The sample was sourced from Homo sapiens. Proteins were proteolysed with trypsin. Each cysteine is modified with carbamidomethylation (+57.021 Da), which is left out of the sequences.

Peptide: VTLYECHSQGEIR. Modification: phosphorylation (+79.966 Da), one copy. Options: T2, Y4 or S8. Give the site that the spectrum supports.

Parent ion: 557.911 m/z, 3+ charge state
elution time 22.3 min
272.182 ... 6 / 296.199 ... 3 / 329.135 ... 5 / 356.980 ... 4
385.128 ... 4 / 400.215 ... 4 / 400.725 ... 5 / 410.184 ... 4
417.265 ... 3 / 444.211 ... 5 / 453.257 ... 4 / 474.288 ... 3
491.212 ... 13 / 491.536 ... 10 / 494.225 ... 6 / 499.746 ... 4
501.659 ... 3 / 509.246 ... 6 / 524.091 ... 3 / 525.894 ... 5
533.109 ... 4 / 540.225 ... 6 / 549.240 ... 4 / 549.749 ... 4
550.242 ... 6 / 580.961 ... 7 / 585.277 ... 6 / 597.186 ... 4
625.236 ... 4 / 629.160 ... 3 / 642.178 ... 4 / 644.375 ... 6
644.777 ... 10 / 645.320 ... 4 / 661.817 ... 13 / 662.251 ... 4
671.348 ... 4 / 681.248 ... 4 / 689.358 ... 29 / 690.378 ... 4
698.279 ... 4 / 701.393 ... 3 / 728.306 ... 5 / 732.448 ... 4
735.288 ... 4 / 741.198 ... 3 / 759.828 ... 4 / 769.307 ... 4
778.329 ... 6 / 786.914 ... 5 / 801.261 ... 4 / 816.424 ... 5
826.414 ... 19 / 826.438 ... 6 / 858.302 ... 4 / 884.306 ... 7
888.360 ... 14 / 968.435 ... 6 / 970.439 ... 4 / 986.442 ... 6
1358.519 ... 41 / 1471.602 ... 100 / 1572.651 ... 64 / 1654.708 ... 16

The modification resides on Y4; written in full, VTLY[Phospho]ECHSQGEIR. The ions y10 at 1358.519 and y11 at 1471.602 fit Y4 and not T2. What is seen for y6 at 689.358, y7 at 826.414 and y8 at 986.442 fits Y4 and does not fit S8.

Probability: 98%
Annotation: 1471.602 [y11], 1572.651 [y12], 1358.519 [y10], 689.358 [y6], 826.414 [y7], 968.435 [y8-H2O], 986.442 [y8], 400.215 [y3-NH3], 671.348 [y6-H2O], 385.128 [internal CHS], 549.240 [y9-H2O++], 533.109 [internal Y[Phospho]EC], 296.199 [b3-H2O]